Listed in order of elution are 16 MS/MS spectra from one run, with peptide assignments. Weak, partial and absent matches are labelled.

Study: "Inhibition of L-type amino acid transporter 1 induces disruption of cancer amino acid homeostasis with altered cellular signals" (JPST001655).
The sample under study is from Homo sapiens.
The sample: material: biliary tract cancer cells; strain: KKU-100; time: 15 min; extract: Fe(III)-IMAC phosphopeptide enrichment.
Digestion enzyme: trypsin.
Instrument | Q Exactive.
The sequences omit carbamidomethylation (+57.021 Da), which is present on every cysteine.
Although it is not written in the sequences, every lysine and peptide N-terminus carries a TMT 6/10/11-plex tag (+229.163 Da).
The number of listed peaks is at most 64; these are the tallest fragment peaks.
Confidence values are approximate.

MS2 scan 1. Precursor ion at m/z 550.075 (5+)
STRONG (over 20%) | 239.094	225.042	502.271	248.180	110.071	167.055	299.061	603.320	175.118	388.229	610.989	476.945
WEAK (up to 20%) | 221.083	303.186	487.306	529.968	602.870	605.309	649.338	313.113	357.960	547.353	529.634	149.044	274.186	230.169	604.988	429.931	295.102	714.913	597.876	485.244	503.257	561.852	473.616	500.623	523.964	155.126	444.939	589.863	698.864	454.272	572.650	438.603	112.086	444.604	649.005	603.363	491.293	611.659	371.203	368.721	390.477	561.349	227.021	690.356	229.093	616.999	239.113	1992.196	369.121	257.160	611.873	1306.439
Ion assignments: y4 = 502.271; H immonium = 110.071; y5 = 603.320; y1 = 175.118; y3 = 388.229; b7-H3PO4²⁺ = 602.870; b12³⁺ = 605.309; y2 = 274.186; tag ion = 230.169; b9-H3PO4²⁺ = 714.913; y4-NH3 = 485.244; R-NH3 immonium = 112.086; y3-NH3 = 371.203; b6²⁺ = 561.349; y2-NH3 = 257.160
Rank 1: RKPGSHT[Phospho]HSASEDNTTNNVR - 45%; RKPGSHTHS[Phospho]ASEDNTTNNVR - 35%
Localization is not certain.
Measured neutral mass: 2745.339 Da

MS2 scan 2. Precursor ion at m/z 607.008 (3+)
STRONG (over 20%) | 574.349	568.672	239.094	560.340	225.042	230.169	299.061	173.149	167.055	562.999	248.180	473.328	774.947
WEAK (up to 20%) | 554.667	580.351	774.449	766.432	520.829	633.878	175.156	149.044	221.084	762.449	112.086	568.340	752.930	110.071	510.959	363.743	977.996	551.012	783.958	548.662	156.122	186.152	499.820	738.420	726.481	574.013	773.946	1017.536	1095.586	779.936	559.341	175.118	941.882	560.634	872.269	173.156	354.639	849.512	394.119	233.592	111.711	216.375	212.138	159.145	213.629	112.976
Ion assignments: parent-H3PO4³⁺ = 574.349; tag ion = 230.169; y2 = 473.328; y7²⁺ = 520.829; y9²⁺ = 633.878; R-NH3 immonium = 112.086; y4²⁺ = 363.743; y4 = 726.481
Rank 1: S[Phospho]RPETGRPRPK - 90%
Calculated mass: 1818.0031 Da
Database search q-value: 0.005
Measured neutral mass: 1818.002 Da

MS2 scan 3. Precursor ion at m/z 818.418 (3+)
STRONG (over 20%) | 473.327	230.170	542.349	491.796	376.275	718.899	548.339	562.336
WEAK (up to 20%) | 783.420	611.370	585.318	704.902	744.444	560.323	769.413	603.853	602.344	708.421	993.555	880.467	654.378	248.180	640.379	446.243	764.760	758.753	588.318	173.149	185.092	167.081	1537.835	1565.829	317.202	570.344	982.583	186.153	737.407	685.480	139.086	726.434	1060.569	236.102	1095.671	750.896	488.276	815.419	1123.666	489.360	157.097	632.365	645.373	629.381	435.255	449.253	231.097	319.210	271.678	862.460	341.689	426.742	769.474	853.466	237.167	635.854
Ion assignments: y2 = 473.327; tag ion = 230.170; y3-H3PO4 = 542.349; y1 = 376.275; b8²⁺ = 562.336; b3-NH3 = 585.318; b3 = 602.344; b7-NH3 = 993.555; b6-NH3 = 880.467; b2 = 446.243; b12-CH4SO = 1565.829; b1 = 317.202; y5-H3PO4 = 726.434; a8 = 1095.671; b11²⁺ = 750.896; b12²⁺ = 815.419; b8 = 1123.666; y4-H3PO4 = 629.381; b6²⁺ = 449.253; y3-H3PO4²⁺ = 271.678; b4-NH3²⁺ = 341.689; y2²⁺ = 237.167; b9²⁺ = 635.854
Rank 1: SERPPTILM[Oxidation]TEEPSS[Phospho]PK - 98%
Calculated mass: 2452.2326 Da
Measured neutral mass: 2452.232 Da

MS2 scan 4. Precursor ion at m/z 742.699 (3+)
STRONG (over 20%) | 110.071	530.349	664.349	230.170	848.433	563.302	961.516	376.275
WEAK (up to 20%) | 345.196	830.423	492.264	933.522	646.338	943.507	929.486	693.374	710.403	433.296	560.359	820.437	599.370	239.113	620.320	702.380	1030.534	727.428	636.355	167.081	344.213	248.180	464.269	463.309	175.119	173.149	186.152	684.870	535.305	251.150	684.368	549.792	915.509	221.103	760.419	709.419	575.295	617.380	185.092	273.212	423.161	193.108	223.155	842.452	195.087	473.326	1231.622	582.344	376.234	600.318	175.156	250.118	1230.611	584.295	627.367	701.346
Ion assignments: H immonium = 110.071; y3 = 530.349; b4 = 664.349; tag ion = 230.170; b6 = 848.433; b3 = 563.302; b7 = 961.516; y1 = 376.275; b1 = 345.196; b6-H2O = 830.423; b2 = 492.264; a7 = 933.522; b4-H2O = 646.338; b7-H2O = 943.507; y7-H3PO4 = 929.486; y2 = 433.296; a6 = 820.437; y4-H3PO4 = 599.370; internal-HT = 239.113; y8-H3PO4 = 1030.534; y5-H3PO4 = 727.428; a4 = 636.355; internal-PS-H2O = 167.081; a2 = 464.269; a3 = 535.305; internal-LH = 251.150; b8²⁺ = 549.792; internal-HT-H2O = 221.103; internal-PS = 185.092; internal-LH-CO = 223.155; y6-H3PO4 = 842.452; b9²⁺ = 600.318; y9-H3PO4²⁺ = 584.295; b11²⁺ = 701.346
Rank 1: DFATPSLHTSDQS[Phospho]PGK - 98%
Calculated mass: 2225.0771 Da
Measured neutral mass: 2225.075 Da

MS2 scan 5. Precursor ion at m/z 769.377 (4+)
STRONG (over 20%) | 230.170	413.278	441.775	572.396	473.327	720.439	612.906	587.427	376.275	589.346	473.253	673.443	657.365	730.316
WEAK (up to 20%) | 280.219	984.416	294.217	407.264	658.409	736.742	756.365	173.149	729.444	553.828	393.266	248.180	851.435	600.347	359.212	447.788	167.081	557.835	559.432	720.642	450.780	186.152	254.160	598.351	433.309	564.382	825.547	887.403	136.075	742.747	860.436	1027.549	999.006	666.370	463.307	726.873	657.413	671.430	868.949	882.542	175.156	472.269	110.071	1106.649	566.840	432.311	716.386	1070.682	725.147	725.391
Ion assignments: tag ion = 230.170; y5²⁺ = 413.278; b4-H3PO4²⁺ = 441.775; y3 = 572.396; b1 = 587.427; y1 = 376.275; y9-H3PO4²⁺ = 589.346; b8-H3PO4²⁺ = 657.365; b1²⁺ = 294.217; b3²⁺ = 407.264; y8-H3PO4²⁺ = 553.828; b11-H3PO4²⁺ = 851.435; b7-H3PO4²⁺ = 600.347; y6-H3PO4²⁺ = 447.788; a1 = 559.432; y5 = 825.547; Y immonium = 136.075; y16-H3PO4²⁺ = 999.006; y11-H3PO4²⁺ = 726.873; y14-H3PO4²⁺ = 868.949; b4-H3PO4 = 882.542; y8-H3PO4 = 1106.649
Rank 1: KPES[Phospho]PYGNLCDAPDS[Phospho]PRPVK - 90%
Calculated mass: 3073.4954 Da
Measured neutral mass: 3073.479 Da

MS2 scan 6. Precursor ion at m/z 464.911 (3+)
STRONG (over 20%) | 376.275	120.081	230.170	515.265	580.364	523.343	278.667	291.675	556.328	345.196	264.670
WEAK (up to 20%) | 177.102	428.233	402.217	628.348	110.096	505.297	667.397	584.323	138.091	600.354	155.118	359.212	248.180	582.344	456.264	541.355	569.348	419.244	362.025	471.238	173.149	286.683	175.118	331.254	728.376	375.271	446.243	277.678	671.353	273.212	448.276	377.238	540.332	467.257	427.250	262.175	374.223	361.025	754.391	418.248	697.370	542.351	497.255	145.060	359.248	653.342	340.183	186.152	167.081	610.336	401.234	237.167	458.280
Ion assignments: y1 = 376.275; F immonium = 120.081; tag ion = 230.170; b3-H3PO4 = 515.265; y3 = 580.364; y2 = 523.343; b1 = 345.196; b2-H2O = 428.233; b4-H3PO4 = 628.348; y4 = 667.397; b2 = 446.243; y2²⁺ = 262.175; a2 = 418.248; internal-SG = 145.060; y1-NH3 = 359.248
Rank 1: DTS[Phospho]LSGFK - 90%; DT[Phospho]SLSGFK - 5%
Localization is not certain.
Calculated mass: 1391.7103 Da
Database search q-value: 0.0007
Measured neutral mass: 1391.711 Da

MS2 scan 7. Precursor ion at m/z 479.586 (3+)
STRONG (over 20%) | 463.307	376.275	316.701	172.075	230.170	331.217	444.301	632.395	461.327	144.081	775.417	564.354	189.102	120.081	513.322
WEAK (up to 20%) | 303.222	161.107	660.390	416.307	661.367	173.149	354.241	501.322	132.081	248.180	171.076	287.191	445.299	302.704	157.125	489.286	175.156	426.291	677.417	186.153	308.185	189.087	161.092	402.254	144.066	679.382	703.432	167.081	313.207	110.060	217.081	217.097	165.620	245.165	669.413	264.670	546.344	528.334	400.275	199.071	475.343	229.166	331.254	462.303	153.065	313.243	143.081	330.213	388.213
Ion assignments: y2 = 463.307; y1 = 376.275; tag ion = 230.170; b1 = 331.217; b2 = 444.301; b5-H3PO4 = 775.417; y3 = 564.354; F immonium = 120.081; b3-H3PO4 = 513.322; a1 = 303.222; b4-H3PO4 = 660.390; a2 = 416.307; y4-H2O = 661.367; internal-TS-H2O = 171.076; y2-H2O = 445.299; b2-H2O = 426.291; internal-TS = 189.087; internal-TS-CO = 161.092; y4 = 679.382; internal-DT = 217.081; y3-H2O = 546.344; internal-DT-H2O = 199.071
Rank 1: TLS[Phospho]FDTSK - 99%
Calculated mass: 1435.7366 Da
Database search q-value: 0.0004
Measured neutral mass: 1435.736 Da

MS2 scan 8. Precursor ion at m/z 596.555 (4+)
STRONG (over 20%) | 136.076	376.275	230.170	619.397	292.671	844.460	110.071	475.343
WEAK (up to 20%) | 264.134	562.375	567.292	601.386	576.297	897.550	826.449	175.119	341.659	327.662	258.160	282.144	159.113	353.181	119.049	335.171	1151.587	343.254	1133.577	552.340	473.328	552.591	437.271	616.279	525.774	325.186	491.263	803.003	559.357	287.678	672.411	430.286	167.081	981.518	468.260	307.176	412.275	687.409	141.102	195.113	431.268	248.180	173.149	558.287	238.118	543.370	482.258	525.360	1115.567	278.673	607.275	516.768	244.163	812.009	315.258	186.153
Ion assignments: Y immonium = 136.076; y1 = 376.275; tag ion = 230.170; y4 = 619.397; b6 = 844.460; H immonium = 110.071; y2 = 475.343; internal-PPS-H2O = 264.134; y3 = 562.375; y4-H2O = 601.386; b9-H3PO4²⁺ = 576.297; b6-H2O = 826.449; internal-PPS = 282.144; internal-PPSA = 353.181; b9-H3PO4 = 1151.587; b1 = 343.254; b9-H2O²⁺ = 616.279; b8-H3PO4²⁺ = 525.774; b7²⁺ = 491.263; b4 = 672.411; b2 = 430.286; b7 = 981.518; b2-H2O = 412.275; internal-PP = 195.113; b3 = 543.370; b7-H2O²⁺ = 482.258; b3-H2O = 525.360; a1 = 315.258
Rank 1: LSLEGDHS[Phospho]TPPSAYGSVK - 70%; LSLEGDHST[Phospho]PPSAYGSVK - 30%
Localization is not certain.
Measured neutral mass: 2382.191 Da

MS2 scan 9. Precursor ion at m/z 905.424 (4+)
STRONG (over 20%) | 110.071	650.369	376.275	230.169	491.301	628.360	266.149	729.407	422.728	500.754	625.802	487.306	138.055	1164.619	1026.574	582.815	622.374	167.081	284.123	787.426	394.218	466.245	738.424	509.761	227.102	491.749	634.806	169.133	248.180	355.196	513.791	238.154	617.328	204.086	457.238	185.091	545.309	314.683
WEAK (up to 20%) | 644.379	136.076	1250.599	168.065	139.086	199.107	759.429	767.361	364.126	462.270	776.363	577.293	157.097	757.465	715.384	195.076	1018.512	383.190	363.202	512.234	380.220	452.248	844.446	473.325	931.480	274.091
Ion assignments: H immonium = 110.071; b4 = 650.369; y1 = 376.275; tag ion = 230.169; y2 = 491.301; y3 = 628.360; y4 = 729.407; b6²⁺ = 422.728; b8-H2O²⁺ = 500.754; b10-H3PO4²⁺ = 625.802; b3 = 487.306; y7 = 1026.574; a4 = 622.374; internal-SP-H2O = 167.081; internal-PEG = 284.123; b5 = 787.426; b5²⁺ = 394.218; b7²⁺ = 466.245; b8²⁺ = 509.761; internal-PE = 227.102; y7²⁺ = 513.791; b7-H2O²⁺ = 457.238; internal-SP = 185.091; y3²⁺ = 314.683; Y immonium = 136.076; b10-H3PO4 = 1250.599; internal-PE-CO = 199.107; a5 = 759.429; b13-H3PO4²⁺ = 767.361; internal-GV = 157.097; b8 = 1018.512; internal-PEGV = 383.190; internal-PEGVE = 512.234; b6 = 844.446; b7 = 931.480
Rank 1: SLGYHGSSYS[Phospho]PEGVEPVSPVSS[Phospho]PSLTHDK - 40%; SLGYHGSSYS[Phospho]PEGVEPVS[Phospho]PVSSPSLTHDK - 35%; SLGYHGSSYS[Phospho]PEGVEPVSPVS[Phospho]SPSLTHDK - 10%
Localization is not certain.
Measured neutral mass: 3617.667 Da

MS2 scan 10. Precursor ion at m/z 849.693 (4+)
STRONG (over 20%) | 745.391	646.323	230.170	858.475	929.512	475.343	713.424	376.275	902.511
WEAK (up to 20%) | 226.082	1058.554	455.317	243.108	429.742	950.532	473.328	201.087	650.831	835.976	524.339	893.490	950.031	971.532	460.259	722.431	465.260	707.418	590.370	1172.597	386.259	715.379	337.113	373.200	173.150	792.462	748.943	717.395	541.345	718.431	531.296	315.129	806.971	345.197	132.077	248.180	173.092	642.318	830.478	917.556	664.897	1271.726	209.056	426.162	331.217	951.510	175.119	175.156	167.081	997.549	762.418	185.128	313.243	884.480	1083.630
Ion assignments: b5 = 745.391; b4 = 646.323; tag ion = 230.170; b6 = 858.475; b7 = 929.512; y2 = 475.343; y9-H3PO4²⁺ = 713.424; y1 = 376.275; y6 = 902.511; b8 = 1058.554; internal-PK = 455.317; internal-NQ = 243.108; y14-H3PO4²⁺ M+1 = 950.532; internal-EA = 201.087; y12-H3PO4²⁺ = 835.976; y13-H3PO4²⁺ = 893.490; y14-H3PO4²⁺ = 950.031; y7-H3PO4 = 971.532; b2 = 460.259; y3 = 590.370; b9 = 1172.597; y11-H3PO4²⁺ = 792.462; y10-H3PO4²⁺ = 748.943; a5 = 717.395; y4 = 718.431; b3 = 531.296; internal-AEN = 315.129; internal-EA-CO = 173.092; a6 = 830.478; y8-H3PO4²⁺ = 664.897; b1 = 331.217; y9²⁺ = 762.418; internal-LA = 185.128
Rank 1: TEADVLAENQVLDSSAPKS[Phospho]PSQDVK - 98%
Calculated mass: 3394.7477 Da
Measured neutral mass: 3394.743 Da

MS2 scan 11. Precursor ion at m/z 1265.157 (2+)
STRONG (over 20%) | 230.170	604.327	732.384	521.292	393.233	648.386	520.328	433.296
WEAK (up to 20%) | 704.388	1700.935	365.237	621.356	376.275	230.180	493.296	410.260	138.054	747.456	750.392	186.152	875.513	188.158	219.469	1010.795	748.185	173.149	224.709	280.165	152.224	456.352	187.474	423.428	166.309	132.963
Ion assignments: tag ion = 230.170; b3-H3PO4 = 604.327; b4-H3PO4 = 732.384; b2 = 521.292; b1 = 393.233; y4 = 648.386; y3 = 520.328; y2 = 433.296; a1 = 365.237; y1 = 376.275; a2 = 493.296; y5 = 747.456; y6 = 875.513
Rank 1: YQT[Phospho]QPVTLGEVEQVQSGK - 65%; YQTQPVT[Phospho]LGEVEQVQSGK - 30%
Localization is not certain.
Measured neutral mass: 2528.299 Da

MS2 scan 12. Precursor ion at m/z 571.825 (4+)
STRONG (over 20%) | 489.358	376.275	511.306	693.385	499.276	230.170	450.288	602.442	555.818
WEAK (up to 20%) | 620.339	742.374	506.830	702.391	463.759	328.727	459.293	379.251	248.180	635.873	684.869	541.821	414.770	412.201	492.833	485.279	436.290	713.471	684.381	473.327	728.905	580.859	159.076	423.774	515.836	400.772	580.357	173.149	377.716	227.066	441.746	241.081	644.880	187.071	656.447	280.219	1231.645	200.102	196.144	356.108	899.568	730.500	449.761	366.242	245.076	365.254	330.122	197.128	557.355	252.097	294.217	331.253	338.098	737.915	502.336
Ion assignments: y2 = 489.358; y1 = 376.275; b9-H3PO4²⁺ = 693.385; b5²⁺ = 499.276; tag ion = 230.170; b5-H3PO4²⁺ = 450.288; y3 = 602.442; b6²⁺ = 555.818; b7²⁺ = 620.339; b9²⁺ = 742.374; b6-H3PO4²⁺ = 506.830; b4²⁺ = 463.759; b2-H3PO4²⁺ = 328.727; b3-H3PO4²⁺ = 379.251; b8-H3PO4²⁺ = 635.873; b4-H3PO4²⁺ = 414.770; y4-NH3 = 713.471; b10-H3PO4²⁺ = 728.905; internal-DA-CO = 159.076; b2²⁺ = 377.716; internal-ED-H2O = 227.066; internal-DA = 187.071; b2-H3PO4 = 656.447; internal-AQ = 200.102; b5-H3PO4 = 899.568; y4 = 730.500; internal-ED = 245.076; b1²⁺ = 294.217
Rank 1: KS[Phospho]TAALEEDAQILK - 99%
Calculated mass: 2283.2696 Da
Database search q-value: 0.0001
Measured neutral mass: 2283.271 Da

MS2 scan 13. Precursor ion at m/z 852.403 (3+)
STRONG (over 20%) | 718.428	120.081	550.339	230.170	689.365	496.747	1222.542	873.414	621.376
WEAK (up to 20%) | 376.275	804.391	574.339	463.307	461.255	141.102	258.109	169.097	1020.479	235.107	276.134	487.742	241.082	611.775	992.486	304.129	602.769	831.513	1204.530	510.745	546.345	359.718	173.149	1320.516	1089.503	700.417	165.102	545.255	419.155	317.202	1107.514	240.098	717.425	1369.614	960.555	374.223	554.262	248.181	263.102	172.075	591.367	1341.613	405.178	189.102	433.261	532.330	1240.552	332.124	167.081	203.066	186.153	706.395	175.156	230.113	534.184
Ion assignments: y5 = 718.428; F immonium = 120.081; y3 = 550.339; tag ion = 230.170; b5 = 689.365; b10-H3PO4 = 1222.542; b7-H3PO4 = 873.414; y4 = 621.376; y1 = 376.275; b6 = 804.391; b4 = 574.339; y2 = 463.307; b3 = 461.255; internal-PA-CO = 141.102; internal-QE = 258.109; internal-PA = 169.097; b8-H3PO4 = 1020.479; internal-FS = 235.107; internal-FQ = 276.134; y6 = 831.513; a4 = 546.345; y5²⁺ = 359.718; b10 = 1320.516; y5-H2O = 700.417; b1 = 317.202; b9-H3PO4 = 1107.514; internal-QE-H2O = 240.098; b11-H3PO4 = 1369.614; y7 = 960.555; b2 = 374.223; internal-DF = 263.102; internal-FQE = 405.178; a3 = 433.261; y3-H2O = 532.330; internal-SD = 203.066; internal-QE-CO = 230.113
Rank 1: SGSLDDS[Phospho]FSDFQELPASSK - 95%
Calculated mass: 2554.1882 Da
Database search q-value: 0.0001
Measured neutral mass: 2554.187 Da

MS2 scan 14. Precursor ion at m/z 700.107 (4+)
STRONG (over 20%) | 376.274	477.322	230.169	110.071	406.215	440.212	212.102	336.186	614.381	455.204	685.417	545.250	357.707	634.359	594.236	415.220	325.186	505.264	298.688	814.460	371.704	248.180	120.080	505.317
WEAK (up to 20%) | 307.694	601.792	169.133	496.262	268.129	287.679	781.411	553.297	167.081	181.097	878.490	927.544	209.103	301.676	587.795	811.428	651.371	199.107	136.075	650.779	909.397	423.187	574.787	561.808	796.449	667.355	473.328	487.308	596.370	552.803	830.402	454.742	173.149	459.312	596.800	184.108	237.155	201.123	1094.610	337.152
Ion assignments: y1 = 376.274; y2 = 477.322; tag ion = 230.169; H immonium = 110.071; internal-PNLD = 440.212; internal-PN = 212.102; b4-H3PO4²⁺ = 336.186; y3 = 614.381; b6-H3PO4²⁺ = 455.204; y4 = 685.417; b8-H2O²⁺ = 594.236; internal-IPN = 325.186; y3-H2O²⁺ = 298.688; y5 = 814.460; b5-H3PO4²⁺ = 371.704; y3²⁺ = 307.694; internal-PNLDL = 553.297; internal-PT-H2O = 181.097; y6 = 927.544; internal-AH = 209.103; b3²⁺ = 301.676; internal-PT = 199.107; b9-H2O²⁺ = 650.779; b6-H3PO4 = 909.397; y5-H2O = 796.449; y3-H2O = 596.370; b13-H3PO4²⁺ = 830.402; y2-H2O = 459.312; internal-PN-CO = 184.108; b2²⁺ = 237.155
Rank 1: SRES[Phospho]AS[Phospho]PTIPNLDLLEAHTK - 95%
Calculated mass: 2796.3866 Da
Measured neutral mass: 2796.399 Da

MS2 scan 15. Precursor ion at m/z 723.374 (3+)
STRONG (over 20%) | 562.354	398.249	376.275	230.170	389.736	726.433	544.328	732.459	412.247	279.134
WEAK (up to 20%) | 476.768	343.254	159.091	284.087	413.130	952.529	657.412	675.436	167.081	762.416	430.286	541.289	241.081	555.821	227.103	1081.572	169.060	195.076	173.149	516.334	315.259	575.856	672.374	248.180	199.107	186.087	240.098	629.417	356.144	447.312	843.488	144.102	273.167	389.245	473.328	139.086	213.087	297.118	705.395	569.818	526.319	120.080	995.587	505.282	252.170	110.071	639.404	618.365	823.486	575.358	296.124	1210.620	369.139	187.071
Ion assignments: y2 = 562.354; y1 = 376.275; tag ion = 230.170; b5-H3PO4 = 726.433; b3 = 544.328; y4 = 732.459; b1 = 343.254; W immonium = 159.091; b7-H3PO4 = 952.529; b4 = 657.412; y3 = 675.436; b2 = 430.286; internal-PE = 227.103; b8-H3PO4 = 1081.572; a3 = 516.334; a1 = 315.259; internal-PE-CO = 199.107; internal-QG = 186.087; a4 = 629.417; internal-PEE = 356.144; y5-NH3 = 843.488; y2-NH3²⁺ = 273.167; b3-H2O = 526.319; b4-H2O = 639.404; b6-H3PO4 = 823.486; b9-H3PO4 = 1210.620
Rank 1: ISNLS[Phospho]PEEEQGLWK - 99%
Calculated mass: 2167.0968 Da
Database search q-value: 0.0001
Measured neutral mass: 2167.100 Da

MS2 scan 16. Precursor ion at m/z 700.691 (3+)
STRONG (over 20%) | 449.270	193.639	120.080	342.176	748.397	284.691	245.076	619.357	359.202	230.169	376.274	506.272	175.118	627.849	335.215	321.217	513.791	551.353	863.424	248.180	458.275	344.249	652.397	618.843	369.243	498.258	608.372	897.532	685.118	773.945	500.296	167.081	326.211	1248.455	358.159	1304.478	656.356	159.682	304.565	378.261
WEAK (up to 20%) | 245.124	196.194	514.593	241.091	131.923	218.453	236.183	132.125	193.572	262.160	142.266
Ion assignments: b6-H3PO4²⁺ = 449.270; b1²⁺ = 193.639; F immonium = 120.080; y3-NH3 = 342.176; y6 = 748.397; b3-H3PO4²⁺ = 284.691; internal-DE = 245.076; y5 = 619.357; y3 = 359.202; tag ion = 230.169; y4 = 506.272; y1 = 175.118; b9-H3PO4²⁺ = 627.849; b4-H3PO4²⁺ = 335.215; b7-H3PO4²⁺ = 513.791; y7 = 863.424; b6²⁺ = 498.258; b6-H3PO4 = 897.532; internal-IDE = 358.159; y2-NH3 = 245.124
Rank 1: RLS[Phospho]TIDELDELFPSR - 90%; RLST[Phospho]IDELDELFPSR - 5%
Localization is not certain.
Calculated mass: 2099.0503 Da
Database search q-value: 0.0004
Measured neutral mass: 2099.051 Da